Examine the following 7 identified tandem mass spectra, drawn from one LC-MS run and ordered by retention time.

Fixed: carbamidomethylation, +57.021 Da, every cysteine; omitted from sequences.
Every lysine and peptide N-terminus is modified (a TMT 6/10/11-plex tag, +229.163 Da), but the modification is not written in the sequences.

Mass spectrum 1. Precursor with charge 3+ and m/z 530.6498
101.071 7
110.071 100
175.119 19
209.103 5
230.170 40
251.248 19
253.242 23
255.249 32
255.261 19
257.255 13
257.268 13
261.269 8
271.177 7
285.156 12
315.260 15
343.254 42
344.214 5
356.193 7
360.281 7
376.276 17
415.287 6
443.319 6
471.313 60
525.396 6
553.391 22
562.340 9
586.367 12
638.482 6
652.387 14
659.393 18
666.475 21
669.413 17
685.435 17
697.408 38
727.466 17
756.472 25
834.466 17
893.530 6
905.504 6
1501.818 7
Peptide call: IQPEHAVNALIR - 99%
Calculated monoisotopic mass: 1588.9252 Da; Source protein: Si:ch211-201h21.5 (A0A3Q2DLR5)
Peak labels:
175.119: y1 +R
586.367: y5
685.435: y6 +V
756.472: y7 +A
893.530: y8 +H
343.254: b1 +I
471.313: b2 +Q
697.408: b4 +PE
834.466: b5 +H
905.504: b6 +A
271.177: y2-NH3
315.260: a1
443.319: a2
669.413: a4
209.103: int HA
285.156: int AVN
356.193: int AVNA
101.071: imm(Q)
110.071: imm(H)
230.170: intact tag

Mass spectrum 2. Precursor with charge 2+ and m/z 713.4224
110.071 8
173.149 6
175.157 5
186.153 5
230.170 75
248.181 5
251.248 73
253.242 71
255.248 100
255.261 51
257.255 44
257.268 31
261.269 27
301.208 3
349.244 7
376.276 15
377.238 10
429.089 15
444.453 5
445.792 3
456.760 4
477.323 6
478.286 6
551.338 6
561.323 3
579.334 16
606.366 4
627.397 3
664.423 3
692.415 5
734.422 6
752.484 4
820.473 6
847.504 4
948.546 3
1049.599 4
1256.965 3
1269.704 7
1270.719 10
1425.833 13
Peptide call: FTTLQETK - 99%
Calculated monoisotopic mass: 1424.8281 Da
Peak labels:
376.276: y1 +K
477.323: y2 +T
606.366: y3 +E
734.422: y4 +Q
847.504: y5 +L
948.546: y6 +T
1049.599: y7 +T
377.238: b1 +F
478.286: b2 +T
579.334: b3 +T
692.415: b4 +L
820.473: b5 +Q
561.323: b3-H2O
349.244: a1
551.338: a3
664.423: a4
1425.833: p
230.170: intact tag

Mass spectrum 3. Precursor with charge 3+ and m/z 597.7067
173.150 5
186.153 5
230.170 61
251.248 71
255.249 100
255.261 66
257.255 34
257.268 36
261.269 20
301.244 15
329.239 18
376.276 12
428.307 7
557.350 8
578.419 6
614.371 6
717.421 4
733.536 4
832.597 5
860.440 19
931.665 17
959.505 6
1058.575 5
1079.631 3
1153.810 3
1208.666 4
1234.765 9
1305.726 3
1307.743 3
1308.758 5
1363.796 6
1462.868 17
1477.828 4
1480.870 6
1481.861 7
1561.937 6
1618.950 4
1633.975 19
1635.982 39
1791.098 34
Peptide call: VVEGMDVVKK - 99%
Calculated monoisotopic mass: 1790.0944 Da
Peak labels:
376.276: y1 +K
733.536: y2 +K
832.597: y3 +V
931.665: y4 +V
1234.765: y7 +GMD
1363.796: y8 +E
1462.868: y9 +V
329.239: b1 +V
428.307: b2 +V
557.350: b3 +E
614.371: b4 +G
860.440: b6 +MD
959.505: b7 +V
1058.575: b8 +V
301.244: a1
1791.098: p
230.170: intact tag

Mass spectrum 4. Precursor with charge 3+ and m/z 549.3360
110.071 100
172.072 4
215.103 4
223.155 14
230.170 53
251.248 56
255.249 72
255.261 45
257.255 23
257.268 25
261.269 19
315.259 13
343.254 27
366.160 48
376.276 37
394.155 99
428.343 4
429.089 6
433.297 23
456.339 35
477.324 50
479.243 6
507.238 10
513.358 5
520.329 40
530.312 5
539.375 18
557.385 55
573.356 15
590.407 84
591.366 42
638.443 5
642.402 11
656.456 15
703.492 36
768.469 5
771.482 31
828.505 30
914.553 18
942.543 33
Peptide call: IITVDGNLASGK - 99%
Calculated monoisotopic mass: 1644.9816 Da; Source protein: NADH dehydrogenase [ubiquinone] 1 alpha subcomplex subunit 10, mitochondrial (A0A3Q2E5M2)
Peak labels:
376.276: y1 +K
433.297: y2 +G
520.329: y3 +S
591.366: y4 +A
343.254: b1 +I
456.339: b2 +I
557.385: b3 +T
656.456: b4 +V
771.482: b5 +D
828.505: b6 +G
942.543: b7 +N
573.356: y4-H2O
539.375: b3-H2O
638.443: b4-H2O
315.259: a1
428.343: a2
914.553: a7
230.170: intact tag

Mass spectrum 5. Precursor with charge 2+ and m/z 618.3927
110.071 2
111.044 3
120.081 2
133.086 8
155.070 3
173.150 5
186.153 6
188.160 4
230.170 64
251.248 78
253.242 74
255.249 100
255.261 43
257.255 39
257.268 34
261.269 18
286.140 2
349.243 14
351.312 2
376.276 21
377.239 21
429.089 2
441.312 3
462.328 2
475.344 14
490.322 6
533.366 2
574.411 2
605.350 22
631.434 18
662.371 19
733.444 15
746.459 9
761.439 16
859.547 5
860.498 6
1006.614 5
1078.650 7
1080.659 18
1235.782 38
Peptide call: FLDGVVK - 99%
Calculated monoisotopic mass: 1234.7691 Da; Source protein: UDP-glucuronosyltransferase (A0A3Q2E862)
Peak labels:
376.276: y1 +K
475.344: y2 +V
574.411: y3 +V
631.434: y4 +G
746.459: y5 +D
859.547: y6 +L
377.239: b1 +F
490.322: b2 +L
605.350: b3 +D
662.371: b4 +G
761.439: b5 +V
349.243: a1
462.328: a2
733.444: a5
1235.782: p
286.140: int LDG
120.081: imm(F)
230.170: intact tag

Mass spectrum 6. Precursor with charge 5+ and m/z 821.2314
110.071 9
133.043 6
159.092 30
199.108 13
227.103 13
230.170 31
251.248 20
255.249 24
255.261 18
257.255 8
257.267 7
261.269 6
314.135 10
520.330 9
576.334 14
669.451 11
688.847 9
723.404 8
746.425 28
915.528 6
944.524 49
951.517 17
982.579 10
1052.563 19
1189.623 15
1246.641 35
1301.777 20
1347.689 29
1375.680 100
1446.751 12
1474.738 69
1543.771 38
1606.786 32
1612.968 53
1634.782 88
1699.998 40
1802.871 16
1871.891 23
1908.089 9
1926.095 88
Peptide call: AFQFVETHGEVCPASWTPESPTIKPTPEGSK - 99%
Calculated monoisotopic mass: 4101.1126 Da; Source protein: Thioredoxin-dependent peroxide reductase, mitochondrial (A0A3Q2GBR6)
Peak labels:
520.330: y3 +GSK
746.425: y5 +PE
944.524: y7 +PT
1301.777: y8 +K
1612.968: y11 +PTI
1699.998: y12 +S
1926.095: y14 +PE
576.334: b3 +AFQ
723.404: b4 +F
951.517: b6 +VE
1052.563: b7 +T
1189.623: b8 +H
1246.641: b9 +G
1375.680: b10 +E
1474.738: b11 +V
1634.782: b12 +C
1802.871: b14 +PA
1908.089: y14-H2O
1871.891: b15-H2O
1347.689: a10
1446.751: a11
1606.786: a12
199.108: int TP
227.103: int PE
314.135: int PES
669.451: int PTIK
110.071: imm(H)
133.043: imm(C(cam))
159.092: imm(W)
230.170: intact tag

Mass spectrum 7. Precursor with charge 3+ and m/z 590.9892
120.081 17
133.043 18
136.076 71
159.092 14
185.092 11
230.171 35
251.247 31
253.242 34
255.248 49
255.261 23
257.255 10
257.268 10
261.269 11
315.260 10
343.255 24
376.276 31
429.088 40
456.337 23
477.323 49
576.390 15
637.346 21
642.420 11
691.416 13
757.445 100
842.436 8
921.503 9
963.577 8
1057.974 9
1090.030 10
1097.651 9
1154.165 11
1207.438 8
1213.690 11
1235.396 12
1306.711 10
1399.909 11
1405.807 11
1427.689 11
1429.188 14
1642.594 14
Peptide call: LLWDYCDVTK - 99%
Calculated monoisotopic mass: 1769.9428 Da; Source protein: trypsin (A0A3Q2EB49)
Peak labels:
376.276: y1 +K
477.323: y2 +T
576.390: y3 +V
691.416: y4 +D
343.255: b1 +L
456.337: b2 +L
642.420: b3 +W
757.445: b4 +D
315.260: a1
133.043: imm(C(cam))
136.076: imm(Y)
159.092: imm(W)
230.171: intact tag

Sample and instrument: Species: Cyprinodon variegatus. Recorded for this sample: run type: fraction series; material: liver; sex: male; TMT mix: 5 ethinyl estradiol 100 ng/L pools and 5 solvent control (DMSO) pools; time: 7 days exposure. The digest was prepared with trypsin. The mass spectrometer was LTQ Orbitrap Elite.